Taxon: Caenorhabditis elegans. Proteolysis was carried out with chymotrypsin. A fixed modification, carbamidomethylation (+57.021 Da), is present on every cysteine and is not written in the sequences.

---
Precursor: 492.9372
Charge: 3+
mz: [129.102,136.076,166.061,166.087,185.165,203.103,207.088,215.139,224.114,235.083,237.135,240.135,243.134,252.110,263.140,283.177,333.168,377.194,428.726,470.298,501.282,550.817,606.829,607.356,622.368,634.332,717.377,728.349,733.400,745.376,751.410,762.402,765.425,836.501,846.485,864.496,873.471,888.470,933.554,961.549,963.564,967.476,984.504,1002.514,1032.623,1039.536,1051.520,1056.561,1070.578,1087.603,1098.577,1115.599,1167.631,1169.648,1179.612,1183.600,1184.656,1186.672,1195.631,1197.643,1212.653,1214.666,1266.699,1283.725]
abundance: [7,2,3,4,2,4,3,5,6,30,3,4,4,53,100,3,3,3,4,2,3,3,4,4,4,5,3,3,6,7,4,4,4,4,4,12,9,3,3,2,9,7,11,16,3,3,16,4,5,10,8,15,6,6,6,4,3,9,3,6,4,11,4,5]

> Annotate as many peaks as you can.
y1 +F = 166.087 | y2 +P = 263.140 | b2 +NH = 252.110 | b6 = 745.376 | b7 +K = 873.471 | b8 +E = 1002.514 | b9 +I = 1115.599 | b10 +V = 1214.666 | b2-NH3 = 235.083 | b3-H2O = 333.168 | b6-NH3 = 728.349 | b7-NH3(2+) = 428.726 | b8-H2O = 984.504 | b9-NH3 = 1098.577 | b10-NH3 = 1197.643 | a2 = 224.114 | a6 = 717.377 | a9 = 1087.603 | a10 = 1186.672 | int. EI-CO = 215.139 | int. HV = 237.135 | int. EI = 243.134 | int. KEIV = 470.298

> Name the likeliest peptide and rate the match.
NHVKEHKEIVPF 0.99

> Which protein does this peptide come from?
Large ribosomal subunit protein uL22 (rpl-17, Q9BL19), residues 51 to 62.

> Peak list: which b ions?
b2, b6, b7, b8, b9 and b10.

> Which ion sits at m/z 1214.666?
The peak at m/z 1214.666 belongs to b10, i.e. the first 10 residues (NHVKEHKEIV), charge 1+.

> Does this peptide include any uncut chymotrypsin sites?
There are none.